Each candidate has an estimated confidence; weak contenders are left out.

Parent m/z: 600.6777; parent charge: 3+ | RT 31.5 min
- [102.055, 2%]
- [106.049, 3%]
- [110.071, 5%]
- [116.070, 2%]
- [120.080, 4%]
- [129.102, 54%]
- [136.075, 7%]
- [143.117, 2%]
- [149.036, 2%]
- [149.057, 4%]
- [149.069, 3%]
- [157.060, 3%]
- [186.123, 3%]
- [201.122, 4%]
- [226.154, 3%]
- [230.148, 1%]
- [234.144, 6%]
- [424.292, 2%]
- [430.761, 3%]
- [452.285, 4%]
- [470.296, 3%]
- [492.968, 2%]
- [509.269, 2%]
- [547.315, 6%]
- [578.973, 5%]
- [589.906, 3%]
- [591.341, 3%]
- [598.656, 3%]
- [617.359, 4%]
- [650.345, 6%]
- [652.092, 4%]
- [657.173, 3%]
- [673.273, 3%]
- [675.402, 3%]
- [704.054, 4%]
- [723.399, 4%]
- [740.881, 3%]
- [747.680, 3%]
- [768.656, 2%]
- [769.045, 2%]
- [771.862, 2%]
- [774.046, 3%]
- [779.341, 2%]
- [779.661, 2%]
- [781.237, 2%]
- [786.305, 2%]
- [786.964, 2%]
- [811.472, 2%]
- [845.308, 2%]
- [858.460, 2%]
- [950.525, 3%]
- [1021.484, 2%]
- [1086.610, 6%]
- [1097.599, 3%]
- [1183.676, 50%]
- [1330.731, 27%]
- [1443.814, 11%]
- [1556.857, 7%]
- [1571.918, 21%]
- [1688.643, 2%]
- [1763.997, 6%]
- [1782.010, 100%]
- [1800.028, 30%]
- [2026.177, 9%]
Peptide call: EVKIFPPEGKKAIESK
Estimated probability: 0.99
PTMs: none | Chemical formula: C83H138N20O24 | Calculated mass: 1799.0193 Da | Cleavages seen: 9 of 15 | Source protein: NADH dehydrogenase [ubiquinone] 1 alpha subcomplex assembly factor 4 (NDUFAF4, A4FUH5) | Position in protein: 160-175
Fragment matches: 129.10 = y1-H2O | 1183.68 = y11 | 1800.03 = p | 1330.73 = y12 | 1571.92 = y14 | 1443.81 = y13 | 234.14 = y2 | 1086.61 = y10 | 120.08 = imm. F | 452.29 = b4-H2O | 201.12 = a2 | 617.36 = b5 | 675.40 = y6 | 430.76 = y8(2+) | 470.30 = b4 | 811.47 = b7 | 102.06 = a1 | 509.27 = internal-PPEGK

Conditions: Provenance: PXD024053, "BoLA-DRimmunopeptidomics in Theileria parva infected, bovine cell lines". Organism(s): Bos taurus. A protease was not used on the sample before the peptides were measured.